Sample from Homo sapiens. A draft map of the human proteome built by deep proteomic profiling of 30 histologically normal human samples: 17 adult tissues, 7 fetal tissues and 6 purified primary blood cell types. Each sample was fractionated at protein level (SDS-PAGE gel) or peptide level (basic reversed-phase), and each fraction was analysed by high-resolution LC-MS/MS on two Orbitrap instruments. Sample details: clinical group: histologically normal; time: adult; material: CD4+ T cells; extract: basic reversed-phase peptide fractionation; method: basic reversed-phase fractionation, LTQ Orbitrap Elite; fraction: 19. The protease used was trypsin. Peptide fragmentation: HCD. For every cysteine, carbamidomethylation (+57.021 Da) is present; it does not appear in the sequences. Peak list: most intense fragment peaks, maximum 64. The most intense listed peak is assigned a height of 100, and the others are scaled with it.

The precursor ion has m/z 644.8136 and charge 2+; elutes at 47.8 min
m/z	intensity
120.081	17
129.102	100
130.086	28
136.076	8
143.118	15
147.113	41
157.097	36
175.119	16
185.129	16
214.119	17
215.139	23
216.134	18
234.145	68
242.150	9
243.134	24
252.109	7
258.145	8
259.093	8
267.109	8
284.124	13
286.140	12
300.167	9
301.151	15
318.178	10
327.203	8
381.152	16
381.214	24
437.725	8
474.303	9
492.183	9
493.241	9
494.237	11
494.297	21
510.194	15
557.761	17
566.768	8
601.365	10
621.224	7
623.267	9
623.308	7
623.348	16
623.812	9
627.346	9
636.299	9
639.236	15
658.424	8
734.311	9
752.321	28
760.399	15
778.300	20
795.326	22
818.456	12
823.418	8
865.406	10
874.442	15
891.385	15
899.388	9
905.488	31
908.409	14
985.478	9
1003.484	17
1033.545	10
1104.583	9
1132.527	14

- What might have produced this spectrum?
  {"(carb)-LEENHELFSK": 0.99}

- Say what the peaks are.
  y1 147.113
y2 234.145
y3 381.214
y4 494.297
y6 760.399
y7 874.442
y7 2+ 437.725
y8 1003.484
y9 1132.527
y9 2+ 566.768
b1 157.097
b2 286.140
b6 795.326
b7 908.409
y1-NH3 130.086
y2-H2O 216.134
y8-H2O 985.478
y8-H2O 2+ 493.241
y9-H2O 2+ 557.761
b6-NH3 778.300
b7-NH3 891.385
a1 129.102
a2 258.145
p-NH3 2+ 636.299
int. EL-CO 215.139
int. EL 243.134
int. NH 252.109
int. EE 259.093
int. HE 267.109
int. ENH 381.152
int. NHEL 494.237
int. EENH 510.194
imm. F 120.081

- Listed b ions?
  b1, b2, b6 and b7.

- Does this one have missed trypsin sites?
  None.

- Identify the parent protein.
  Gamma-adducin (ADD3, Q9UEY8), residues 608 to 617.